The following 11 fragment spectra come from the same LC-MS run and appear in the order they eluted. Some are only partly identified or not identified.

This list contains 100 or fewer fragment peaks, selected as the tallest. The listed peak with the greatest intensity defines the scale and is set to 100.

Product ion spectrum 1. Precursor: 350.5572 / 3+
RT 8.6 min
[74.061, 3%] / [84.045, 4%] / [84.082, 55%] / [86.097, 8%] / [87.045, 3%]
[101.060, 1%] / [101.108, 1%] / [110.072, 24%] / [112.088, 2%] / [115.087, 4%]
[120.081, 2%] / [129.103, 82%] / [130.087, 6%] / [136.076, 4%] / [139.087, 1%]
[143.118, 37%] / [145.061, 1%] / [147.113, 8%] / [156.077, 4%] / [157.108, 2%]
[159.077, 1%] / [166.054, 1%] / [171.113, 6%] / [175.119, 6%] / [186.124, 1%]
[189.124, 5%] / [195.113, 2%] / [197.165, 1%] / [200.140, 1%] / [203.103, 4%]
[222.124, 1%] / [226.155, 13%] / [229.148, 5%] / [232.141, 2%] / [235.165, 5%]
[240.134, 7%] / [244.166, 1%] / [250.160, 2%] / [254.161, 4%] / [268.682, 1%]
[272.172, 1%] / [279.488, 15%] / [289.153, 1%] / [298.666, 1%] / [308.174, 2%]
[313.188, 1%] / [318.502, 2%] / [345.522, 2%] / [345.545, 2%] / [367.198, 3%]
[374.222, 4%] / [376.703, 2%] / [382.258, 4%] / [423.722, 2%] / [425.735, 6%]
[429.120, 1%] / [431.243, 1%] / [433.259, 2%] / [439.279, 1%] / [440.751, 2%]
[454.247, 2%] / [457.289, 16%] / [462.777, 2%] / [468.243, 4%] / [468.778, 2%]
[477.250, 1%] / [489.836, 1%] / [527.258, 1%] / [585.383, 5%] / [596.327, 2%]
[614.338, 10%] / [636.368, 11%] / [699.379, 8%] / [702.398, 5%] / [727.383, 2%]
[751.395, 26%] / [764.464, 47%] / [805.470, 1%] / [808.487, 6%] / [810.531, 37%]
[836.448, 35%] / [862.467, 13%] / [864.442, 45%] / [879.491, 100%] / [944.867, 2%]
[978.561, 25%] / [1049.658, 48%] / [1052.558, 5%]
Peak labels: none made
Assignment: no confident match

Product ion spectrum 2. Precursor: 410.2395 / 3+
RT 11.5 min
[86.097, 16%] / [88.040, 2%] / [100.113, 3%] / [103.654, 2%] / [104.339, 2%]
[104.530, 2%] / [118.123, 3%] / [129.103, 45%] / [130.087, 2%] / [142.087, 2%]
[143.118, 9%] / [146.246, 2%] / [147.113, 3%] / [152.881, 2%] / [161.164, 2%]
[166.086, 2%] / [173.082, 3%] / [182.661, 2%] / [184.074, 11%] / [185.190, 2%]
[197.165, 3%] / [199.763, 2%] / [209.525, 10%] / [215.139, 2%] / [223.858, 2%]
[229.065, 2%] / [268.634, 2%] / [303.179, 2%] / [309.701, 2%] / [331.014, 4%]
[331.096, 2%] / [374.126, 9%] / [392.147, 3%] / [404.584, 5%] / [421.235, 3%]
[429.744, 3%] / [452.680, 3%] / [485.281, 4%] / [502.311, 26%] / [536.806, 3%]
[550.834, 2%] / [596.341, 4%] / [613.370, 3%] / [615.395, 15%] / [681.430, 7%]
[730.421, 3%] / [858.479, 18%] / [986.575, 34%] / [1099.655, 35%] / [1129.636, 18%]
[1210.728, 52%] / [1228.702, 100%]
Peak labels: none made
Assignment: no reliable match
Several fragments fit a peptide of similar m/z: KLKQDIARQK [z=3] - y1 (147.113), y4 (502.311), b5 (613.370), y5 (615.395), y6 (730.421), y7 (858.479), y8 (986.575), y9 (1099.655)

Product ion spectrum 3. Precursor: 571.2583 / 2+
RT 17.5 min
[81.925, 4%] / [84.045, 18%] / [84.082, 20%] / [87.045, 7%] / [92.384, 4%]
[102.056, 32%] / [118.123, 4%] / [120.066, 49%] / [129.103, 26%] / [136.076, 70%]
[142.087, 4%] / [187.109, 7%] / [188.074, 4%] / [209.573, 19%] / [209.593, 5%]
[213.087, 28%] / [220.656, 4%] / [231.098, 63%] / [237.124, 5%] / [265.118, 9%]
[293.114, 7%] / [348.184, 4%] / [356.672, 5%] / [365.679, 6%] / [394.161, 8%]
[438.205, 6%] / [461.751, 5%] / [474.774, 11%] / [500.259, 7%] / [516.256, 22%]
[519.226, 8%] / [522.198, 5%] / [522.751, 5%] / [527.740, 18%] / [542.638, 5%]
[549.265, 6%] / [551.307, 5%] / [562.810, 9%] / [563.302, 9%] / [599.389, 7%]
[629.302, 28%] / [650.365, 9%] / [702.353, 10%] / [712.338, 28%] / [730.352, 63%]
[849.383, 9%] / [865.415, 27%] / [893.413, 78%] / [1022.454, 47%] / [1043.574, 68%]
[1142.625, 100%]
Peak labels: y1 (120.066), b4 (500.259), b5 (629.302), b6 (730.352), b6^2 (365.679), b7 (893.413), b8 (1022.454), y1-H2O (102.056), y2-H2O (231.098), y3-H2O (394.161), b6-H2O (712.338), b6-H2O^2 (356.672), b7-H2O^2 (438.205), a6 (702.353), a7 (865.415), internal-TY-CO (237.124), internal-TY (265.118), internal-YE (293.114), Imm-E-H2O (84.045), Imm-Y (136.076)
Assignment: TRNQETYET (90%)
Explained intensity: 56%

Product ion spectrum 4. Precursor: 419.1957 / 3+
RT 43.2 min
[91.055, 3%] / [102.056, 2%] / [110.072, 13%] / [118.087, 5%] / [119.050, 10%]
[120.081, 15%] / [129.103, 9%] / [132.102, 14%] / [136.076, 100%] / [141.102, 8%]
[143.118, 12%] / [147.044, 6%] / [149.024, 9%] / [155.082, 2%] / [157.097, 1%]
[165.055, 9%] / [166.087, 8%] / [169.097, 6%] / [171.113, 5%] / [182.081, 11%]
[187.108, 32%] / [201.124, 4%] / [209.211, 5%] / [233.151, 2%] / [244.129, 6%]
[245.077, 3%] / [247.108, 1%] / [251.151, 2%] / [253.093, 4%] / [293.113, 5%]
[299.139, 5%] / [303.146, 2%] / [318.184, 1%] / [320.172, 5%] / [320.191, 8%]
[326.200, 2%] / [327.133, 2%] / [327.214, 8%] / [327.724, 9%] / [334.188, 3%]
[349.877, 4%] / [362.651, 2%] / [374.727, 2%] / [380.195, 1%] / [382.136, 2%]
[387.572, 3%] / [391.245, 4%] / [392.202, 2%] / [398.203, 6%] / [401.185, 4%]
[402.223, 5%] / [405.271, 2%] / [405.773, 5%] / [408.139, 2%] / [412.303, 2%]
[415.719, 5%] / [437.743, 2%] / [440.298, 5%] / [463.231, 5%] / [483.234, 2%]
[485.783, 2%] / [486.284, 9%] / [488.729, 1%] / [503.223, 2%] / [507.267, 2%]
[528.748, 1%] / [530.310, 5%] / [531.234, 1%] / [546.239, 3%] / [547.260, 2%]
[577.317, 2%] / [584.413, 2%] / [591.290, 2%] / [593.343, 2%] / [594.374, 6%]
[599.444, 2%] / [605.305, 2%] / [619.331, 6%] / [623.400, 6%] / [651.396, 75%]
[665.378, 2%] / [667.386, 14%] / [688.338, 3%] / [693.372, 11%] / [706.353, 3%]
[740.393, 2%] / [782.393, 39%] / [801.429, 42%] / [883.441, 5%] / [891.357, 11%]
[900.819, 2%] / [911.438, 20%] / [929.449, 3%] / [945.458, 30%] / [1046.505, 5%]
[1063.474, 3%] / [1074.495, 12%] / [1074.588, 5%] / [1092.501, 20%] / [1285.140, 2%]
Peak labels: y1 (182.081), y7 (929.449), b2 (327.133), b3 (483.234), b5 (693.372), b6^2 (415.719), b7 (945.458), b8 (1074.495), y2-H2O (293.113), y3-H2O (408.139), y7-H2O (911.438), b8-H2O^2 (528.748), a2 (299.139), a5 (665.378), a8 (1046.505), internal-HDE (382.136), internal-PLHD (463.231), internal-YRPL (530.310), Imm-E (102.056), Imm-H (110.072), Imm-Y (136.076)
Assignment: YYRPLHDEY (98%)
Explained intensity: 31%
Probable second peptide in the scan: AVRIPGGPA [z=2] - b2 (171.113), y2 (187.108), y3 (244.129), b3 (327.214), y5 (398.203), b4 (440.298), b6 (594.374), b7 (651.396), y7 (667.386)

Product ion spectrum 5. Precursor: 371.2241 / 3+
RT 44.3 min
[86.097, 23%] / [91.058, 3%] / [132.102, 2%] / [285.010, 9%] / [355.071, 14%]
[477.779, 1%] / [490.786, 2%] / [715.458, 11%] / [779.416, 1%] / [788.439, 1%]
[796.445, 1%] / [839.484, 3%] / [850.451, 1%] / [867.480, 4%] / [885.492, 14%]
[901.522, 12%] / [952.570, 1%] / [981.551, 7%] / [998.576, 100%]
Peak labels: y1 (132.102), y6 (715.458), y8 (901.522), y9 (998.576), b9^2 (490.786), y9-NH3 (981.551), Imm-L/I (86.097)
Assignment: LPADRRVTAL (90%)
Explained intensity: 75%

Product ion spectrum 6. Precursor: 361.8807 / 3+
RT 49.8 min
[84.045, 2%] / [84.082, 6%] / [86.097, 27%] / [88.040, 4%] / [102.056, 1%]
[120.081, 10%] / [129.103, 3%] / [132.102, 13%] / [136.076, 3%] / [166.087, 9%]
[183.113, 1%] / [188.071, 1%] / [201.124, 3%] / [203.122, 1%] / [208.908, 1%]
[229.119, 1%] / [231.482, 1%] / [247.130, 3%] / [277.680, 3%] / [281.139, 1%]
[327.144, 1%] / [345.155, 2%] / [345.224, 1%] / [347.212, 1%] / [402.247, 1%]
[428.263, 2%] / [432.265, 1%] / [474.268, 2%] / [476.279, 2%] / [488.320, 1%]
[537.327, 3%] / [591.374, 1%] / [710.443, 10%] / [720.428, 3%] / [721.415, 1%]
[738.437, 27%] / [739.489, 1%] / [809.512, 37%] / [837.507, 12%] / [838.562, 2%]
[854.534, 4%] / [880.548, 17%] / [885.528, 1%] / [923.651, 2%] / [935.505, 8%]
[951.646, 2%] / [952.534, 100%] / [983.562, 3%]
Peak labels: y1 (132.102), y2 (247.130), b4^2 (277.680), b6 (738.437), b7 (837.507), b8 (952.534), y2-H2O (229.119), b4-NH3 (537.327), b6-H2O (720.428), b6-NH3 (721.415), b8-NH3 (935.505), a6 (710.443), a7 (809.512), Imm-Q-NH3 (84.045), Imm-L/I (86.097), Imm-D (88.040)
Assignment: RIRQPSVDL (90%)
Explained intensity: 73%

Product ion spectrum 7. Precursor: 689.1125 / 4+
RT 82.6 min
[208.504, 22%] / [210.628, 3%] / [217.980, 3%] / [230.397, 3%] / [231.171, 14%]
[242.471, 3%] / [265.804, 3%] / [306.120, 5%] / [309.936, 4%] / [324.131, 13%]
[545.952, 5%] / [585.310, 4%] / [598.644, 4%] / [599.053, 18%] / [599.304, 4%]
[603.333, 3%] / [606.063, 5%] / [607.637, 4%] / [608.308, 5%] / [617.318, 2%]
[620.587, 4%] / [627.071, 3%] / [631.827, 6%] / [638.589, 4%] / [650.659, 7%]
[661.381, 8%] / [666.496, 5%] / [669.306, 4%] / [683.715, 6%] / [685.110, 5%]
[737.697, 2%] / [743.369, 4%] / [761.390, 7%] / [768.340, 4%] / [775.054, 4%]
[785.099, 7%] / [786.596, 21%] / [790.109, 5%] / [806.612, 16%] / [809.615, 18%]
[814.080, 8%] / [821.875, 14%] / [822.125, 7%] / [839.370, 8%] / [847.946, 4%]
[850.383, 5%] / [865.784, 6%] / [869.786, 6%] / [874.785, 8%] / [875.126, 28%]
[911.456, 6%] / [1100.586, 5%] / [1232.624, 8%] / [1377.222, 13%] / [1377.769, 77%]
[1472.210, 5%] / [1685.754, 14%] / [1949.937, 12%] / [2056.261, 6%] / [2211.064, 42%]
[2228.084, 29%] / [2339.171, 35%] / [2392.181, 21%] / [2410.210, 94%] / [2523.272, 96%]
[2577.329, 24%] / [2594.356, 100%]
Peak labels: y2 (231.171), b3 (324.131), b13^2 (761.390), b16^3 (607.637), b17 (1949.937), b17^3 (650.659), b19 (2211.064), b19^3 (737.697), b20 (2339.171), b21 (2410.210), b22 (2523.272), b23^3 (874.785), b3-H2O (306.120), b21-H2O (2392.181), prec^2 (1377.222)
Assignment: DAHKSEVAHRFKDLGEENFKALVL (85%)
Explained intensity: 39%

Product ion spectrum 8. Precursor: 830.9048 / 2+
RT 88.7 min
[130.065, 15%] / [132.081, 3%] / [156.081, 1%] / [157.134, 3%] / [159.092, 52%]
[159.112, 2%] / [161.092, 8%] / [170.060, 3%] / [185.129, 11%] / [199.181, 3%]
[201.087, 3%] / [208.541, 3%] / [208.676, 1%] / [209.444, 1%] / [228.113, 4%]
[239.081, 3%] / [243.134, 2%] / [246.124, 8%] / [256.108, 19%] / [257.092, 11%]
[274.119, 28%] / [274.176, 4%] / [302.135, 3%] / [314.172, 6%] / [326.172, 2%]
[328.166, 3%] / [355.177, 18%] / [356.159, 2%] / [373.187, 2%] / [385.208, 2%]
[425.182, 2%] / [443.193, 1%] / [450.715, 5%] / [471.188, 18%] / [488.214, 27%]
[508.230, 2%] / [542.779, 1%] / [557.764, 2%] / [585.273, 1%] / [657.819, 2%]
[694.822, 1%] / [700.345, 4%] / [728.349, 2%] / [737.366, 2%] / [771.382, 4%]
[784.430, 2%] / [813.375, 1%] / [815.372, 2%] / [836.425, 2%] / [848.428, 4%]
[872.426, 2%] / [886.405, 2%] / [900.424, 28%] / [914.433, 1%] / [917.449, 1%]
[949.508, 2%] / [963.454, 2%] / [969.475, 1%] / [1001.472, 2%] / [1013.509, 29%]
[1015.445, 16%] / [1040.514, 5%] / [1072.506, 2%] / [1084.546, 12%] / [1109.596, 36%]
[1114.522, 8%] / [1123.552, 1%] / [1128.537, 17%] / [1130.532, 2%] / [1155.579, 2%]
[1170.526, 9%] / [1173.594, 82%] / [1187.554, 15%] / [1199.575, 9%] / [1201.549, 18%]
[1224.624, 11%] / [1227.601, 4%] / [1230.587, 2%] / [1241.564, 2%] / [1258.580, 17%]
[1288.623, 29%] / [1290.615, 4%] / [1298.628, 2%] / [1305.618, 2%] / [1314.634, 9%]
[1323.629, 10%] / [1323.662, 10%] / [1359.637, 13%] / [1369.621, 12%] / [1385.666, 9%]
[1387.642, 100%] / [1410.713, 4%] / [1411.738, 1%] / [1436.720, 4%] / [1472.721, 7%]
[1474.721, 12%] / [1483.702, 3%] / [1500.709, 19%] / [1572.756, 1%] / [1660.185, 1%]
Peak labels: y2 (161.092), y3 (274.176), y8 (848.428), y9 (963.454), y11 (1173.594), y12 (1288.623), y14 (1474.721), b2 (274.119), b3 (373.187), b4 (488.214), b5 (585.273), b7 (813.375), b8 (969.475), b9 (1040.514), b10 (1187.554), b11 (1258.580), b12 (1387.642), b13 (1500.709), y4-H2O (385.208), y8-CH4SO (784.430), y11-CH4SO (1109.596), y11-H2O (1155.579), y12-CH4SO (1224.624), y14-CH4SO (1410.713), b2-H2O (256.108), b3-H2O (355.177), b10-CH4SO (1123.552), b10-NH3 (1170.526), b11-NH3 (1241.564), b12-CH4SO (1323.629), b12-H2O (1369.621), b13-CH4SO (1436.720), b13-NH3 (1483.702), a2 (246.124), a11 (1230.587), a12 (1359.637), a13 (1472.721), internal-LA-CO (157.134), internal-LA (185.129), internal-AE (201.087), internal-EL (243.134), internal-SVD (302.135), internal-AEL (314.172), internal-DPL (326.172), internal-PLDRAM(ox) (700.345), Imm-W (159.092)
Assignment: WSVDPLDRAM(ox)AELAA (99%)
Explained intensity: 68%

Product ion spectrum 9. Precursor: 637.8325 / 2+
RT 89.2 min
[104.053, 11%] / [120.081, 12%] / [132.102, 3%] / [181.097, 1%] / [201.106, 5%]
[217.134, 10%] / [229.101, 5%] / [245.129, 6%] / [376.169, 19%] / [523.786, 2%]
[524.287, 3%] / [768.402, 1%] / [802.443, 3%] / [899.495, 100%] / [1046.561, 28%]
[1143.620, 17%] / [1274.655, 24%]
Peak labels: y1 (132.102), y7 (802.443), y8 (899.495), y9 (1046.561), y9^2 (523.786), y10 (1143.620), b2 (229.101), b3 (376.169), a2 (201.106), prec (1274.655), internal-PF-CO (217.134), internal-PF (245.129), Imm-M (104.053), Imm-F (120.081)
Assignment: MPFPNIRSAEL (98%)
Explained intensity: 98%

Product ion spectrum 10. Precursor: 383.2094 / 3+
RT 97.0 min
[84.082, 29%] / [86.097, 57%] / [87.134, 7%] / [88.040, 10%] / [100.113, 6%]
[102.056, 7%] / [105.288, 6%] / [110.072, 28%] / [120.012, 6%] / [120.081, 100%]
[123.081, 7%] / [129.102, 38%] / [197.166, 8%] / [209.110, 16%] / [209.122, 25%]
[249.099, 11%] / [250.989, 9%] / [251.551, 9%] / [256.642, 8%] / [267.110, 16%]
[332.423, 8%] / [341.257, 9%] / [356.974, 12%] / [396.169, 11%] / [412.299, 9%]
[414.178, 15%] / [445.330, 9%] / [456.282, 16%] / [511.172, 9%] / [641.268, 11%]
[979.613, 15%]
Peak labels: none made
Assignment: not identified

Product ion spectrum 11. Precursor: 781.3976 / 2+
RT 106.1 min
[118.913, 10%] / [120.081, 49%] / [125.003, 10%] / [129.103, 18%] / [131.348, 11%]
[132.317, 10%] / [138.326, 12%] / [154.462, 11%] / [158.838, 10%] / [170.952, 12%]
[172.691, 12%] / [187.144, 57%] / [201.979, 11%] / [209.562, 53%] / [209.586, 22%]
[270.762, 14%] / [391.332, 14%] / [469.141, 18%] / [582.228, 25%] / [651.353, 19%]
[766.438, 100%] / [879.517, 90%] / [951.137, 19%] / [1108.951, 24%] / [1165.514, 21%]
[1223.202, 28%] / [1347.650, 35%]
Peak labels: none made
Assignment: no reliable match

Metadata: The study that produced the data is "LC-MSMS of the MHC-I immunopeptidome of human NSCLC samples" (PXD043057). The sample originates from Homo sapiens. Sample conditions: material: lung tumor tissue; clinical group: non-small cell lung carcinoma; extract: MHC class I immunoprecipitation (W6/32), eluted peptides. Digestion protocol: none (no protease). Instrument of acquisition: orbitrap.